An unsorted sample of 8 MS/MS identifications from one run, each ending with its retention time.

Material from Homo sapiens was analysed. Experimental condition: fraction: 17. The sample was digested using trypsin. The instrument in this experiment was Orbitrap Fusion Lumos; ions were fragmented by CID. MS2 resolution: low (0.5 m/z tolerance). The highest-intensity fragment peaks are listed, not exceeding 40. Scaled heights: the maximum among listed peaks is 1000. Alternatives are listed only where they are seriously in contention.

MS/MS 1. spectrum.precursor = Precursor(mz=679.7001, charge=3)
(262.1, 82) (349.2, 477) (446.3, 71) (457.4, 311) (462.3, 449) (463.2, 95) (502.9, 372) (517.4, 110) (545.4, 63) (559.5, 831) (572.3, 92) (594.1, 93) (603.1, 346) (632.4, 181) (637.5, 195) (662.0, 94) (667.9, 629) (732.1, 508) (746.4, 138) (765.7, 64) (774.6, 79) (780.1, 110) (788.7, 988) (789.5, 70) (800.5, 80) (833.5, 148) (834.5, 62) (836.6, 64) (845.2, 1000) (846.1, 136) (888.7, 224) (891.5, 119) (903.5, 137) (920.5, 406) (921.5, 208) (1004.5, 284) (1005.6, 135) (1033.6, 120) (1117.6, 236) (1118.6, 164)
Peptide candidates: {"(tmt)-TTLADC(cam)LISSNGIISSR": "confident"}
Fragment matches: 262.1 (y2) | 349.2 (y3) | 446.3 (b6++) | 462.3 (y4) | 463.2 (y4 isotope) | 502.9 (b7++) | 517.4 (y10++ or a3) | 545.4 (b3) | 559.5 (b8++) | 594.1 (b9-H2O++) | 603.1 (b9++) | 632.4 (y6) | 637.5 (b10-H2O++) | 732.1 (b12++) | 746.4 (y7) | 788.7 (b13++) | 833.5 (y8) | 834.5 (y8 isotope) | 845.2 (b14++) | 888.7 (b15++) | 891.5 (b6) | 903.5 (y9-NH3) | 920.5 (y9) | 921.5 (y9 isotope) | 1004.5 (b7) | 1005.6 (b7 isotope) | 1033.6 (y10) | 1117.6 (b8) | 1118.6 (b8 isotope)
Eluted at 103.0 min

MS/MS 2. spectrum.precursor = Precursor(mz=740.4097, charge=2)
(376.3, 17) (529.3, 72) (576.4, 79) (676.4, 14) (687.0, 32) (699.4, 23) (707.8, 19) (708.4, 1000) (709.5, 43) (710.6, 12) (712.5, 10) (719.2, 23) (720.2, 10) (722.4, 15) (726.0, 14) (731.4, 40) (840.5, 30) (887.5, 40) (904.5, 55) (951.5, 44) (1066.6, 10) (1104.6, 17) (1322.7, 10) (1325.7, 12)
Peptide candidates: {"(tmt)-ALDM(ox)LDAEK(tmt)": "confident"}
Fragment matches: 376.3 (y1) | 529.3 (b3) | 576.4 (y3) | 676.4 (b4) | 731.4 (p-H2O++) | 887.5 (b6-NH3) | 904.5 (b6) | 951.5 (y6) | 1104.6 (b8)
Eluted at 66.1 min

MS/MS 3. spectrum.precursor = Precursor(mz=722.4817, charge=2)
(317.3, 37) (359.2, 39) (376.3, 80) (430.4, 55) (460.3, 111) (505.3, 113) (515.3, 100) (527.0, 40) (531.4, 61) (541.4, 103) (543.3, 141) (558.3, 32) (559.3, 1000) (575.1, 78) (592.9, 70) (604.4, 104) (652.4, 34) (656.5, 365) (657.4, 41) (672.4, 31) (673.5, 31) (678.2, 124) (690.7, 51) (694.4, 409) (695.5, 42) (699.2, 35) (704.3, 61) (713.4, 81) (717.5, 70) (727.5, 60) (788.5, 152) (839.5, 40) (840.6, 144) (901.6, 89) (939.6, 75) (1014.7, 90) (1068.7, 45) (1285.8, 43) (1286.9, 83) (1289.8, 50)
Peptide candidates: {"(tmt)-SILLALVEK(tmt)": "confident"}
Fragment matches: 317.3 (b1) | 376.3 (y1) | 430.4 (b2) | 505.3 (y2) | 515.3 (a3) | 543.3 (b3) | 604.4 (y3) | 656.5 (b4) | 657.4 (b4 isotope) | 713.4 (p-H2O++) | 717.5 (y4) | 727.5 (b5) | 788.5 (y5) | 840.6 (b6) | 901.6 (y6) | 939.6 (b7) | 1014.7 (y7) | 1068.7 (b8)
Eluted at 136.0 min

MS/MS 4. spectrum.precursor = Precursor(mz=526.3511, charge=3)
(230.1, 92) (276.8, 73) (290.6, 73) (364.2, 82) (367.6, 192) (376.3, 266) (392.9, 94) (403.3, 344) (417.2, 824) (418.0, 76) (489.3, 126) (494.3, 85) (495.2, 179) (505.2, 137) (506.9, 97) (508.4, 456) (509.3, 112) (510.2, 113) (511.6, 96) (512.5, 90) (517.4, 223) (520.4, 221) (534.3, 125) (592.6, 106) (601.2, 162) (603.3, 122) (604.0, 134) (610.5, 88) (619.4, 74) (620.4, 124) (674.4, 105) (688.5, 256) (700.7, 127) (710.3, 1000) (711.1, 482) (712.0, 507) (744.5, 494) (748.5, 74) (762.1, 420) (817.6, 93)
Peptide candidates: {"(tmt)-FK(tmt)VPLGTK(tmt)": "fairly confident"}
Fragment matches: 376.3 (y1) | 417.2 (b3++) | 517.4 (y3-NH3) | 520.4 (p-H2O+++) | 534.3 (y3) | 601.2 (y7++ or b7++) | 744.5 (y5)
Eluted at 78.8 min

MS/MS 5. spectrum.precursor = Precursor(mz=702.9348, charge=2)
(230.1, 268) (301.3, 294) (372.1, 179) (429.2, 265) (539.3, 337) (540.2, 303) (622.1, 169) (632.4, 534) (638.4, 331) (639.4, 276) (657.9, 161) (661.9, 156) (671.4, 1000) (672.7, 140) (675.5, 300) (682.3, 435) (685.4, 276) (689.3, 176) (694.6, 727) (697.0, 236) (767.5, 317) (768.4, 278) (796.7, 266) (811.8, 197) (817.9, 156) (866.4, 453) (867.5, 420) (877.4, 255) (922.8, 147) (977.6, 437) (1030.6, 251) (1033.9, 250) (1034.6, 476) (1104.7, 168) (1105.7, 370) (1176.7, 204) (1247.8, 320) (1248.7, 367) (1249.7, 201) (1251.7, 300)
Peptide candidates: {"(tmt)-AAGPLQVYK(tmt)": "confident"}
Fragment matches: 301.3 (b1) | 372.1 (b2) | 429.2 (b3) | 539.3 (y2) | 638.4 (y3) | 639.4 (b5) | 767.5 (b6) | 866.4 (b7) | 1104.7 (y8)
Eluted at 68.6 min

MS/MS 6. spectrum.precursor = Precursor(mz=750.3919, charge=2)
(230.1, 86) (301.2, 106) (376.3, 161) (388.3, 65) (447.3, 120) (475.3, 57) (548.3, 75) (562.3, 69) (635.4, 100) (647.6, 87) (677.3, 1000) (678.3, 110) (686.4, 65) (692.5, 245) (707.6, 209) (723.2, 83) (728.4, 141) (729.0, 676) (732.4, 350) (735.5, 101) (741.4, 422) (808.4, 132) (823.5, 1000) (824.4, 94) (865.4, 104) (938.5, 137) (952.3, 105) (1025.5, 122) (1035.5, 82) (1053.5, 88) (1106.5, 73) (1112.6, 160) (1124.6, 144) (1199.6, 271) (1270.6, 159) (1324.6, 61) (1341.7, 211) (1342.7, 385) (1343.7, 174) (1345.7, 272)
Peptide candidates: {"(tmt)-ASSSDMGSTAK(tmt)": "confident"}
Fragment matches: 301.2 (b1) | 376.3 (y1) | 388.3 (b2) | 447.3 (y2 or a3) | 475.3 (b3) | 548.3 (y3) | 562.3 (b4) | 635.4 (y4) | 677.3 (b5) | 678.3 (b5 isotope) | 692.5 (y5) | 741.4 (p-H2O++) | 808.4 (b6) | 823.5 (y6) | 824.4 (y6 isotope) | 865.4 (b7) | 938.5 (y7) | 952.3 (b8) | 1025.5 (y8) | 1035.5 (b9-H2O) | 1053.5 (b9) | 1106.5 (b10-H2O) | 1112.6 (y9) | 1124.6 (b10) | 1199.6 (y10)
Eluted at 28.6 min

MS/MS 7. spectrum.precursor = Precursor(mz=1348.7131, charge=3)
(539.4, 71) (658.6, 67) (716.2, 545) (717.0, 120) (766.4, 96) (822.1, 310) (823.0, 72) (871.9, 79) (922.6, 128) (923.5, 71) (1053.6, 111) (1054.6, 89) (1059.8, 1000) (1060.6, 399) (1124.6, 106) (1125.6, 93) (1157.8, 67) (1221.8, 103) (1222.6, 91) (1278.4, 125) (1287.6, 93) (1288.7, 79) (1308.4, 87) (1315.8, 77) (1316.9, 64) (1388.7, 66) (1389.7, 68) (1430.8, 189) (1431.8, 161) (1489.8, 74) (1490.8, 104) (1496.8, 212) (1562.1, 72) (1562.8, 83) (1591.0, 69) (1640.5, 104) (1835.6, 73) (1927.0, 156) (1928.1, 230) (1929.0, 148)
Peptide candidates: {"(tmt)-GAVTSEALK(tmt)DPDVC(cam)TDPVQLTTYAMGVNIYK(tmt)": "confident"}
Fragment matches: 539.4 (y2) | 658.6 (b9++) | 716.2 (b10++) | 766.4 (y4) | 822.1 (b12++) | 871.9 (b13++) | 922.6 (y6) | 923.5 (y6 isotope) | 1053.6 (y7) | 1054.6 (y7 isotope) | 1059.8 (b16++) | 1124.6 (y8) | 1125.6 (y8 isotope) | 1157.8 (b18++) | 1221.8 (b19++) | 1278.4 (b20++) | 1287.6 (y9) | 1288.7 (y9 isotope) | 1315.8 (b9) | 1316.9 (b9 isotope) | 1388.7 (y10) | 1389.7 (y10 isotope) | 1430.8 (b10) | 1431.8 (b10 isotope) | 1489.8 (y11) | 1562.1 (b25++) | 1927.0 (y15) | 1928.1 (y15 isotope)
Eluted at 130.3 min

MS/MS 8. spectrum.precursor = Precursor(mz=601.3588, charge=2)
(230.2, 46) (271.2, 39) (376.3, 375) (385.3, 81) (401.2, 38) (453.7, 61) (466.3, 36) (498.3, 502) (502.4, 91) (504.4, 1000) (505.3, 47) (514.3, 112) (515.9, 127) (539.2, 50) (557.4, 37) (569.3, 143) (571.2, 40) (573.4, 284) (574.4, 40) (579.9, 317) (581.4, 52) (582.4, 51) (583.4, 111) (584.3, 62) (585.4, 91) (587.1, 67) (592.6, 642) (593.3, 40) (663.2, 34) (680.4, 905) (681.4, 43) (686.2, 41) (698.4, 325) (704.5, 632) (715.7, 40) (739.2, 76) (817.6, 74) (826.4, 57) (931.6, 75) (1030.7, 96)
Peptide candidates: {"(ac)-EVRASLQK(tmt)": "confident"}
Fragment matches: 271.2 (b2) | 376.3 (y1) | 466.3 (y6++) | 498.3 (b4) | 504.4 (y2) | 505.3 (y2 isotope) | 515.9 (y7++) | 557.4 (a5) | 585.4 (b5) | 592.6 (p-H2O++) | 680.4 (b6-H2O) | 698.4 (b6) | 704.5 (y4) | 826.4 (b7) | 931.6 (y6) | 1030.7 (y7)
Eluted at 60.0 min